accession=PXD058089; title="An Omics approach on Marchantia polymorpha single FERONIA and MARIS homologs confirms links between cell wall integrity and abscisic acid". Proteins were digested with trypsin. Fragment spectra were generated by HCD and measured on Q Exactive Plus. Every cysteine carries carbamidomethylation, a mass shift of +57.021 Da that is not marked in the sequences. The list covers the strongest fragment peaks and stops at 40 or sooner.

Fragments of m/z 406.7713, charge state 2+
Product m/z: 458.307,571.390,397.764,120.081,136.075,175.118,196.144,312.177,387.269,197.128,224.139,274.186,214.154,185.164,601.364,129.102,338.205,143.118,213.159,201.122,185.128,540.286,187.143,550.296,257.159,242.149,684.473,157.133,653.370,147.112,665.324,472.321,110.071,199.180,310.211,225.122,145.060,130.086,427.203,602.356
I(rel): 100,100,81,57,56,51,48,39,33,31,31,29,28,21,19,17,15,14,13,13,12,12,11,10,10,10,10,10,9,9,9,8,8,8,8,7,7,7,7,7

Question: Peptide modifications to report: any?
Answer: No, none to report.

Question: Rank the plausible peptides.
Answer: QLIALVR
Match probability: 0.99

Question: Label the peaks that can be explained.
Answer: 157.13 internal-IA-CO | 175.12 y1 | 185.13 internal-IA | 185.16 internal-LV-CO | 213.16 internal-LV | 214.15 a2 | 224.14 b2-H2O | 225.12 b2-NH3 | 242.15 b2 | 257.16 y2-NH3 | 274.19 y2 | 338.21 b3-NH3 | 387.27 y3 | 397.76 p-H2O^2+ | 458.31 y4 | 571.39 y5 | 684.47 y6

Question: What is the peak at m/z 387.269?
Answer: The peak at m/z 387.269 belongs to y3, i.e. the last 3 residues (LVR), charge 1+.

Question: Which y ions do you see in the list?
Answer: y1, y2, y3, y4, y5 and y6.

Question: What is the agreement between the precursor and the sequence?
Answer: The deviation from the calculated m/z of 406.7713 is +0.1 ppm.

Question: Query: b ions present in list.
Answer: b2.